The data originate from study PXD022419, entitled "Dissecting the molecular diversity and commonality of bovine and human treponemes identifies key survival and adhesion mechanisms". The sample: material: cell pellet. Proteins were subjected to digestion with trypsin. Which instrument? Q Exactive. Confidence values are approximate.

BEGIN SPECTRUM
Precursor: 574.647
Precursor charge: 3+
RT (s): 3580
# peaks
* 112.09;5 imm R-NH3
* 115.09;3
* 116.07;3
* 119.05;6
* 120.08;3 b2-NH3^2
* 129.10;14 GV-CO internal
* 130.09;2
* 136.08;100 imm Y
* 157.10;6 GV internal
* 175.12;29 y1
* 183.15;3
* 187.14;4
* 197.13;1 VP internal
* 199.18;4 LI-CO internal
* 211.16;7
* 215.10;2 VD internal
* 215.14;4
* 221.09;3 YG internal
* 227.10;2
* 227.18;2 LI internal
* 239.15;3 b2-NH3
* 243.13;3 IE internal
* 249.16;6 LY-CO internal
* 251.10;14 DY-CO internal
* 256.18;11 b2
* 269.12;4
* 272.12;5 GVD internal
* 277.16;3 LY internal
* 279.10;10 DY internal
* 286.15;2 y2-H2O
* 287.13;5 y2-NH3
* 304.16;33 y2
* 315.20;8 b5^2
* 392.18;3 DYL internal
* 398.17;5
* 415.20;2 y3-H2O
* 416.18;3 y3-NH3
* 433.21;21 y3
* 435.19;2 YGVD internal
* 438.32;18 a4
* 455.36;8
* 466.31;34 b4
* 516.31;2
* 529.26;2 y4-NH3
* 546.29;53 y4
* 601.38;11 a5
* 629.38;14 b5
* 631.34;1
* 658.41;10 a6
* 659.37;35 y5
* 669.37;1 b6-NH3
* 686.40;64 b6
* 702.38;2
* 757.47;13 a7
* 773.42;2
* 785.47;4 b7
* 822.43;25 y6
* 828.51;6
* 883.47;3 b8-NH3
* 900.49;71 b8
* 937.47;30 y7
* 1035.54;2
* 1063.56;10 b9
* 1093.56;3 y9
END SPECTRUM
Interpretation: RVPLYGVDYLIEER
Match confidence: 0.99
Mods: none
Chemical formula: C79H124N20O23
Monoisotopic mass: 1720.9148 Da
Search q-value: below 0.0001
Protein match: Formate acetyltransferase (pflB, A0AAE6IX37)
Residues: 179-192
Observed mass: 1720.919 Da
Stretches of unproven order: R1-V2, P3-L4
Likely interfering peptide: TLAQTPPELAADIVER/3 at m/z 575.31, with b2 215.14, y4 516.31, y5 631.34, y6 702.38, y7 773.42